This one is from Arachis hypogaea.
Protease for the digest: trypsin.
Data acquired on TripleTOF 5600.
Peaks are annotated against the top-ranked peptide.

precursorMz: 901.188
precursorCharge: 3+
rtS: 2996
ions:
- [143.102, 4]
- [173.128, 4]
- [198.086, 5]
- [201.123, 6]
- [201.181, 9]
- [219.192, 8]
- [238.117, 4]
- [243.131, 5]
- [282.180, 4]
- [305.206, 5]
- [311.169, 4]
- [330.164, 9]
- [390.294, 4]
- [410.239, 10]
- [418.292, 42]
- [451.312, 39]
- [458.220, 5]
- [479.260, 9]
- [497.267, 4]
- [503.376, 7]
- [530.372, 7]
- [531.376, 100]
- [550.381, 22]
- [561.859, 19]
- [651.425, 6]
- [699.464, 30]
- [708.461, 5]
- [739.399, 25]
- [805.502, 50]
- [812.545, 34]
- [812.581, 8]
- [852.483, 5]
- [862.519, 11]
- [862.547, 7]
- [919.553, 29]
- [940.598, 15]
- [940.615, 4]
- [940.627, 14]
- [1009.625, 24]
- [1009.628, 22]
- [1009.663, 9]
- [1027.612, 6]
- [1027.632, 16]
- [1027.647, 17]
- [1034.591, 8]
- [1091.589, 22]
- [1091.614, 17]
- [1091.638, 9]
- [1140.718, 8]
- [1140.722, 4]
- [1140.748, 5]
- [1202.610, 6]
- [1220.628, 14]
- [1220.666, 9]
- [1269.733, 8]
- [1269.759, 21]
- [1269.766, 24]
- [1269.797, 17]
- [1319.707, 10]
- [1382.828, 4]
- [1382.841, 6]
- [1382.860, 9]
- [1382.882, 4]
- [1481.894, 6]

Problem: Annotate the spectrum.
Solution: SI-CO internal 173.128, SI internal 201.123, IE internal 243.131, IPA internal 282.180, SIE internal 330.164, a1 390.294, PAIQ internal 410.239, b1 418.292, y1 451.312, QSIE internal 458.220, PAIQS internal 497.267, a2 503.376, b2 531.376, y2 550.381, y3 651.425, b4 699.464, y4 708.461, y5 805.502, b5 812.545, y6 862.519, y7 919.553, b6 940.615, b7-H2O 1009.628, b7 1027.647, y8 1034.591, y9 1091.589, b8 1140.722, y10-H2O 1202.610, y10 1220.628, b9 1269.766, y11 1319.707, b10 1382.860, b11 1481.894

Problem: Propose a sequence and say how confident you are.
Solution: [iTRAQ8plex]-LIPAIQSIEIVEGN[Deamidated]GGPGTVK[iTRAQ8plex]
Posterior probability: 0.98
Lower-ranked matches: none

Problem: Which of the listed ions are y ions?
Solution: y1, y2, y3, y4, y5, y6, y7, y8, y9, y10 and y11.

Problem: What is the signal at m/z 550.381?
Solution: At m/z 550.381: y2, corresponding to the last 2 residues (VK), charge 1+.

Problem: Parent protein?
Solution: Ara h 8 allergen isoform (Ahy_Scaffold6g108211, B0YIU5), residues 34 to 54; number of other genes with the same peptide: 1.